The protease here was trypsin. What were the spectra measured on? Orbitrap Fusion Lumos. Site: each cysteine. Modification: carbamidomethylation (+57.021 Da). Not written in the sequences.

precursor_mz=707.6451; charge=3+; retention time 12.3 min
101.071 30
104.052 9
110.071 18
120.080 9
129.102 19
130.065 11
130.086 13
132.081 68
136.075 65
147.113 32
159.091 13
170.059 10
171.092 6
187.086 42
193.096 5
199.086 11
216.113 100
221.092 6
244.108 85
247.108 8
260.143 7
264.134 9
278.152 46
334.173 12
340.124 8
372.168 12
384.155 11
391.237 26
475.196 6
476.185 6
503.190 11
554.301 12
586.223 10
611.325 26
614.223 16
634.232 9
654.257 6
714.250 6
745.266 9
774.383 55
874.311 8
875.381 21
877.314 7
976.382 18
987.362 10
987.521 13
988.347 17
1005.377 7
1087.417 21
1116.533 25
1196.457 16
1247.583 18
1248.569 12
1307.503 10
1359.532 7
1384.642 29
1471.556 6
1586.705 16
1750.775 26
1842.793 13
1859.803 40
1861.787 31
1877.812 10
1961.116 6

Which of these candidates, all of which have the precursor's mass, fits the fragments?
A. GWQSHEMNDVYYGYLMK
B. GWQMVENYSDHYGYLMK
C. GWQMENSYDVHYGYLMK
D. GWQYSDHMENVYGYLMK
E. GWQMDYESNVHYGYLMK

D. The b and y ions that match come to 10 for A, 10 for B, 10 for C, 16 for D and 10 for E.

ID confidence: firm
Marked peaks: 101.071 = immonium Q | 104.052 = immonium M | 110.071 = immonium H | 129.102 = y1-H2O+ | 130.086 = y1-NH3+ | 136.075 = immonium Y | 147.113 = y1+ | 159.091 = immonium W | 193.096 = internal-YG-CO | 216.113 = a2+ | 221.092 = internal-YG | 244.108 = b2+ | 260.143 = y2-H2O+ | 278.152 = y2+ | 334.173 = internal-GYL | 340.124 = internal-SDH | 372.168 = b3+ | 384.155 = internal-YGY | 391.237 = y3+ | 503.190 = b8++ | 554.301 = y4+ | 611.325 = y5+ | 774.383 = y6+ | 875.381 = y14++ | 987.362 = b8-H2O+ | 988.347 = b8-NH3+ | 1005.377 = b8+ | 1116.533 = y9+ | 1247.583 = y10+ | 1384.642 = y11+ | 1586.705 = y13+ | 1859.803 = y15-H2O+ | 1877.812 = y15+